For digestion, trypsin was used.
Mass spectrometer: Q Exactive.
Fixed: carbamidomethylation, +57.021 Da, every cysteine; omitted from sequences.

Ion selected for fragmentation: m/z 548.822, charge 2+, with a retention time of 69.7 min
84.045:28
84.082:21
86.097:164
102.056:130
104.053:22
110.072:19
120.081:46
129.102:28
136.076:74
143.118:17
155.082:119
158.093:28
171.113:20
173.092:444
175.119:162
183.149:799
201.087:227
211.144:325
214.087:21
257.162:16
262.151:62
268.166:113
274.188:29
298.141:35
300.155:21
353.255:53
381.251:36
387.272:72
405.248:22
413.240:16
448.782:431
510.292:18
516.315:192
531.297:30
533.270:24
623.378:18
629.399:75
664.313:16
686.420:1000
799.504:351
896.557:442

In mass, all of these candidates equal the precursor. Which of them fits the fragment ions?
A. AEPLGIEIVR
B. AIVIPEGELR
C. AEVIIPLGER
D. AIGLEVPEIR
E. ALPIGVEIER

AEPLGIEIVR (A).

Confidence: confident
Fragment matches: 84.045 [E-H2O immonium], 86.097 [L/I immonium], 102.056 [E immonium], 143.118 [int LG-CO], 158.093 [y_1-NH3], 171.113 [int LG], 173.092 [a_2], 175.119 [y_1], 183.149 [int PL-CO], 201.087 [b_2], 211.144 [int PL], 257.162 [y_2-NH3], 268.166 [int PLG], 274.188 [y_2], 298.141 [b_3], 300.155 [int GIE], 381.251 [int PLGI], 387.272 [y_3], 413.240 [int LGIE], 448.782 [y_8(2+)], 510.292 [int PLGIE], 516.315 [y_4], 623.378 [int PLGIEI], 629.399 [y_5], 686.420 [y_6], 799.504 [y_7], 896.557 [y_8]